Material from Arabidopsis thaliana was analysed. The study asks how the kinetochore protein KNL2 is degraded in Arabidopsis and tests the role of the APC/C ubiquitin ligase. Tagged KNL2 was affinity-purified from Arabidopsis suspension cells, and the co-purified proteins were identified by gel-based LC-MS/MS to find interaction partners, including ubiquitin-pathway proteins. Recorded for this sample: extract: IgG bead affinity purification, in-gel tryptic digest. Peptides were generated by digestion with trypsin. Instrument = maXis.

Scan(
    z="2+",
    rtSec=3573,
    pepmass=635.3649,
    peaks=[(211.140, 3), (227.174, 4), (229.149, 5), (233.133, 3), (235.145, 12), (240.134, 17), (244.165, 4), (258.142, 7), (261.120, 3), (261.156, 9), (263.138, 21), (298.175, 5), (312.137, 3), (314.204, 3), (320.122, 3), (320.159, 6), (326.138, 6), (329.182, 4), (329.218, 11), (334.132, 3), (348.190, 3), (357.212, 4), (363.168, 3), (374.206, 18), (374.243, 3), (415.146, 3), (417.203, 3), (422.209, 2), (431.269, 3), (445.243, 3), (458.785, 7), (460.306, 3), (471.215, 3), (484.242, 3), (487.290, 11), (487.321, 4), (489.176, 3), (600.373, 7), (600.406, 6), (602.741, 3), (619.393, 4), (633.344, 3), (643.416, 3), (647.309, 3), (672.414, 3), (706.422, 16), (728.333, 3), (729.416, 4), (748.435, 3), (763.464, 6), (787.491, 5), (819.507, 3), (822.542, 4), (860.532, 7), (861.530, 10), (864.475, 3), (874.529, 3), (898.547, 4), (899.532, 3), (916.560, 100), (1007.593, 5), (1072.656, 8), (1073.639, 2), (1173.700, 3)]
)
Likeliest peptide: VYFPYLLINK
Match probability: 0.99
Precursor mass error: -1.3 ppm
Explained intensity: 18%
Backbone bonds with an ion: 7 of 9
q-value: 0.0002
Annotated peaks:
m/z 235.145: a2
m/z 261.156: y2
m/z 263.138: b2
m/z 357.212: y3-NH3
m/z 374.243: y3
m/z 487.321: y4
m/z 600.406: y5
m/z 763.464: y6
m/z 860.532: y7
m/z 1007.593: y8